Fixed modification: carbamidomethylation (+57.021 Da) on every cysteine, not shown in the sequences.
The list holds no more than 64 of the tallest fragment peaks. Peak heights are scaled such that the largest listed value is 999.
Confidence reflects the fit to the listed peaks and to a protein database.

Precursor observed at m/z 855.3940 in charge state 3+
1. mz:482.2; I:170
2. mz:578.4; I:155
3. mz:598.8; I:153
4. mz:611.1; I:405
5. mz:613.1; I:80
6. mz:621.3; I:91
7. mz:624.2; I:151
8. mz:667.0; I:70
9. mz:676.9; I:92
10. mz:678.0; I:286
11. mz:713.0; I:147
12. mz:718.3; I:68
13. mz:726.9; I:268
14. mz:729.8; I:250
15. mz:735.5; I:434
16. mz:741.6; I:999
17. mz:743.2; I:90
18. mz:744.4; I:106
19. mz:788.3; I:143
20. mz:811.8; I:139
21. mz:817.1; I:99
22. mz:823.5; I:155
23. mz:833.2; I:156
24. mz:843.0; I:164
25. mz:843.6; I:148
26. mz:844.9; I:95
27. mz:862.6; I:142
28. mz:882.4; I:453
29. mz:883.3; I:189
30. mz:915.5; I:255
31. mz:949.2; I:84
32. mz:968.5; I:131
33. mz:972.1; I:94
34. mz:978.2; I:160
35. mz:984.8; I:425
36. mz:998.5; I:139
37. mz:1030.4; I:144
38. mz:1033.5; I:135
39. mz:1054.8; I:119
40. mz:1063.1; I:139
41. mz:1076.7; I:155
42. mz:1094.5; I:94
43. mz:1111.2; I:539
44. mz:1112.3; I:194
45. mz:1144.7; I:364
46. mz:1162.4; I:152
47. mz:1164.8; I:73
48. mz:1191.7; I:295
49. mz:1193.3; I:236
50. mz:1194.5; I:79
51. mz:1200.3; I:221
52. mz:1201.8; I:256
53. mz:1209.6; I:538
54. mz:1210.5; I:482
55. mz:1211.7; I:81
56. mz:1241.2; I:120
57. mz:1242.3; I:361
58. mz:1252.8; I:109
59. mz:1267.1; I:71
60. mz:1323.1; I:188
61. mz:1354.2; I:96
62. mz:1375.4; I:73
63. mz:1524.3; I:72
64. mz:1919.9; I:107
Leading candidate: PDGVIESNWNEIVDNFDDMNLK [90%]
PTMs: none; Elemental formula: C111H166N28O40S; Theoretical neutral mass: 2563.1537 Da; Precursor error: +2.5 ppm; Matched intensity: 37%; Source protein: Eukaryotic initiation factor 4A-II (Eif4a2, P10630); Protein positions: 20-41; Taxon: Mus musculus; Order not shown by the fragments: P1-I5, S7-W9, D14-N15, M19-L21
Fragment matches: b(5) at 482.2, b(6) at 611.1, b(11)++ at 621.3, b(12)++ at 678.0, y(12)++ at 726.9, y(6) at 735.5, y(7) at 882.4, y(7) iso1 at 883.3, b(16)++ at 915.5, y(16)-H2O++ at 968.5, b(9) at 998.5, b(18)++ at 1030.4, b(10)-H2O or y(9)-NH3 at 1094.5, y(9) at 1111.2, y(10)-NH3 at 1193.3, y(10)-NH3 iso1 at 1194.5, b(21)-H2O++ at 1200.3, b(21)++ at 1209.6

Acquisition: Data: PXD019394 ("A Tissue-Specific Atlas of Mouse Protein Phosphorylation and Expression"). The origin of the sample is Mus musculus. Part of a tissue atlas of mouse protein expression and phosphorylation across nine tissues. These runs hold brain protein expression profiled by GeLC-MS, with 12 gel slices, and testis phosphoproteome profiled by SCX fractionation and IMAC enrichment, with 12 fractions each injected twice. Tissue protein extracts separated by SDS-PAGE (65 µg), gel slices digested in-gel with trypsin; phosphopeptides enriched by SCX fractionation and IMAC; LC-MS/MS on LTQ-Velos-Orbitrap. The sample: run type: fraction series; material: testis; extract: phosphopeptides, SCX-IMAC enrichment; fraction: 10. Cleaved with trypsin. The fragmentation method was CID. Fragments were measured at unit resolution, so match them within 0.5 m/z.